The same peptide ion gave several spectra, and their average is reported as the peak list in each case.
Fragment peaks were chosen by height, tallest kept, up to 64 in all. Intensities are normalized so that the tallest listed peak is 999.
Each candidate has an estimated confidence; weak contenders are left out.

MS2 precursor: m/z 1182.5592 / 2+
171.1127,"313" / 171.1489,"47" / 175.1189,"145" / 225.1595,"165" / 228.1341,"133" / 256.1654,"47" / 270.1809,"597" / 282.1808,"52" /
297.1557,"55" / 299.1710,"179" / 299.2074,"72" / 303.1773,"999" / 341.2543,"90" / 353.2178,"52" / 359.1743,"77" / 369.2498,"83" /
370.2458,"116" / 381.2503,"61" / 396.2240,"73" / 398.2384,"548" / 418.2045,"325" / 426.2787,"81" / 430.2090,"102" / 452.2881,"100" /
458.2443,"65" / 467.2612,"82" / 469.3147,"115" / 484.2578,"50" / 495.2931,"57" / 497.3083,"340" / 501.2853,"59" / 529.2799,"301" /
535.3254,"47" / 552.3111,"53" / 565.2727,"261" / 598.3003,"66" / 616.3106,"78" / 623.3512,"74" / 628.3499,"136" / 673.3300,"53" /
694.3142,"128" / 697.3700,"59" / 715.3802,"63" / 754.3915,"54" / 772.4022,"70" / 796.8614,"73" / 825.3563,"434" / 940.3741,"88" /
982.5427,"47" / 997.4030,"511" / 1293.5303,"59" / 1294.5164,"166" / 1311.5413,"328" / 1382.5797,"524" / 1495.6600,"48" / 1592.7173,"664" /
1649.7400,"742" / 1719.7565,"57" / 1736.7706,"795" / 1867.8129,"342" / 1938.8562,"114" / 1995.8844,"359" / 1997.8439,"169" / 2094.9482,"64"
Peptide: VAVVGAMSGPIAQWGDMEFN[Deamidated]GAR
Probability correct: 99%
Other possibilities: none in contention
Modifications: deamidation on N20; Monoisotopic mass: 2363.1038 Da; Backbone bonds with an ion: 19 of 22; From protein: Leucine-specific-binding protein (livK, P04816); Position in protein: 28-50; Residues the ladder does not order: V1-A2, Q13-W14, G21-A22
Explained peaks:
171.11: b2
175.12: y1
228.13: internal VGA
256.17: internal VVG
270.18: b3
282.18: internal PIA
303.18: y3
341.25: a4
359.17: internal VGAM
369.25: b4
418.20: y4
469.31: a6
497.31: b6
565.27: y5
628.35: b7
694.31: y6
697.37: b8-H2O
715.38: b8
754.39: b9-H2O
772.40: b9
796.86: y14++
825.36: y7
940.37: y8
982.54: b11
997.40: y9
1293.53: y11-H2O
1294.52: y11-NH3
1311.54: y11
1382.58: y12
1495.66: y13
1592.72: y14
1649.74: y15
1719.76: y16-NH3
1736.77: y16
1867.81: y17
1938.86: y18
1995.88: y19
2094.95: y20

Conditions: Sample: Escherichia coli. Acquired with HCD fragmentation.